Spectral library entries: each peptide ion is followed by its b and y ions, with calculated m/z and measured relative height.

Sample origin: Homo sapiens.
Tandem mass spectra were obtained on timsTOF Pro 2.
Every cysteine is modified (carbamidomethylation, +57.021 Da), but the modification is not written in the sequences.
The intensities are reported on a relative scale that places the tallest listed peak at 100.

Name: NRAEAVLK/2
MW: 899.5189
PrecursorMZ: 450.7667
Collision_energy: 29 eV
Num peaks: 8
260.197 13 y2
271.151 8 b2
342.188 12 b3
471.231 19 b4
542.268 88 b5
630.382 12 y6
641.337 100 b6
754.421 12 b7

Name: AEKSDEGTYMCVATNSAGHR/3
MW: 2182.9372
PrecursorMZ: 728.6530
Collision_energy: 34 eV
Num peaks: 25
312.178 27 y2
369.199 46 y3
407.202 10 y8++
440.236 19 y4
456.736 40 y9++
491.212 17 b9++
527.268 65 y5
531.241 70 b5
536.751 33 y10++
641.311 41 y6
660.284 17 b6
683.803 20 y12++
717.305 22 b7
742.359 54 y7
813.396 100 y8
818.353 26 b8
827.359 43 y15++
884.872 20 y16++
912.465 21 y9
928.389 29 y17++
981.416 59 b9
1072.495 22 y10
1112.456 18 b10
1203.536 43 y11
1366.599 8 y12

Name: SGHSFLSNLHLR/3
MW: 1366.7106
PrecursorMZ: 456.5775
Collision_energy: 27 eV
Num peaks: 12
213.135 51 y3++
288.203 34 y2
425.262 50 y3
472.235 58 b9++
500.290 76 y8++
516.220 22 b5
538.346 100 y4
543.806 50 y9++
652.389 10 y5
739.421 10 y6
852.505 53 y7
943.463 30 b9

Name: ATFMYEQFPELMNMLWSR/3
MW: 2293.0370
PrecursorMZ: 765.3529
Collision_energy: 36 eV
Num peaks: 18
448.230 73 y3
451.201 20 b4
561.314 42 y4
614.264 10 b5
638.812 13 y10++
692.355 43 y5
712.347 100 y11++
743.307 43 b6
806.398 56 y6
871.365 15 b7
922.429 28 y14++
937.438 35 y7
1018.434 60 b8
1050.522 48 y8
1061.483 24 y16++
1179.565 10 y9
1244.529 36 b10
1276.618 10 y10

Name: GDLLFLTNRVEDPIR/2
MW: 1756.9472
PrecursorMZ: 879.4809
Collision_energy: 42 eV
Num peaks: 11
286.140 85 b3
385.256 73 y3
399.224 13 b4
500.283 29 y4
659.376 13 b6
728.394 63 y6
884.495 13 y7
1030.568 13 b9
1099.585 73 y9
1359.738 29 y11
1373.706 100 b12

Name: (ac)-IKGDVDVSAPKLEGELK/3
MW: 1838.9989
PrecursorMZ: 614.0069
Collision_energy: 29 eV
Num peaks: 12
341.218 19 b3
492.790 16 y9++
536.306 100 y10++
555.314 21 b5
585.840 76 y11++
643.354 52 y12++
670.341 66 b6
692.888 50 y13++
750.401 52 y14++
1071.604 94 y10
1170.673 48 y11
1285.700 98 y12

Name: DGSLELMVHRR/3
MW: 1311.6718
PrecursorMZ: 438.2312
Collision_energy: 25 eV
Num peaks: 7
349.698 12 y5++
406.240 58 y6++
468.279 40 y3
470.761 97 y7++
527.303 100 y8++
570.819 60 y9++
599.330 21 y10++